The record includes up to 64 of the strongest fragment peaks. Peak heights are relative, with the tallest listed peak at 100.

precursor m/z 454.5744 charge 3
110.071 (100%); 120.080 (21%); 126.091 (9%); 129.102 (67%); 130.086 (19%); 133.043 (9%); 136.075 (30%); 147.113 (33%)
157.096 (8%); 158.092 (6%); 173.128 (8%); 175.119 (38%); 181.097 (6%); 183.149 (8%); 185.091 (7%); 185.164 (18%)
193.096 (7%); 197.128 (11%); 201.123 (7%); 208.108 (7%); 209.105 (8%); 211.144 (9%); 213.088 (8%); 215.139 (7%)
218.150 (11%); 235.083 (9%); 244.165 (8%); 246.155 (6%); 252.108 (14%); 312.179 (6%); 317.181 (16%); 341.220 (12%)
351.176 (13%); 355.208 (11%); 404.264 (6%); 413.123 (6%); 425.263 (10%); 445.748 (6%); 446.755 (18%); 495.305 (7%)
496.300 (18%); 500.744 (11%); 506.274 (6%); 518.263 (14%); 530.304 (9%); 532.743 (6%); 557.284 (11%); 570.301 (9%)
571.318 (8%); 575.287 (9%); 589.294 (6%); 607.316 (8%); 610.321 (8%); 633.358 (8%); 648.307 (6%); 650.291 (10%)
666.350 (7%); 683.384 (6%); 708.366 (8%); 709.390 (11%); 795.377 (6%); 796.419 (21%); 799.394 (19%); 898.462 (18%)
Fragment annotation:
147.113: y1
218.150: y2
355.208: y3
799.394: y7
898.462: y8
518.263: y9++
575.287: y10++
129.102: y1-H2O
130.086: y1-NH3
201.123: y2-NH3
666.350: y6-H2O
185.164: a2
351.176: int VNH
110.071: imm. H
Interpretation: IVNHVDESLHAK - 0.90
PTMs: none | Formula: C59H96N18O19 | Monoisotopic mass: 1360.7099 Da | Bond coverage: 7 of 11 | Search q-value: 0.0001 | Taxon: Mus musculus | Precursor neutral mass: 1360.701 Da

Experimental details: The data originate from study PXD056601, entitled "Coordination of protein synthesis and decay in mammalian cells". Sample organism: Mus musculus. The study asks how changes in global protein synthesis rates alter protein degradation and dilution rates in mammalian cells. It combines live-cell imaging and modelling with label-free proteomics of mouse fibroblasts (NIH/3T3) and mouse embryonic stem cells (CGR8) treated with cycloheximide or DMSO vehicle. The proteins had been digested by trypsin. Fragmentation was carried out by HCD, with Orbitrap Exploris 480 as the instrument.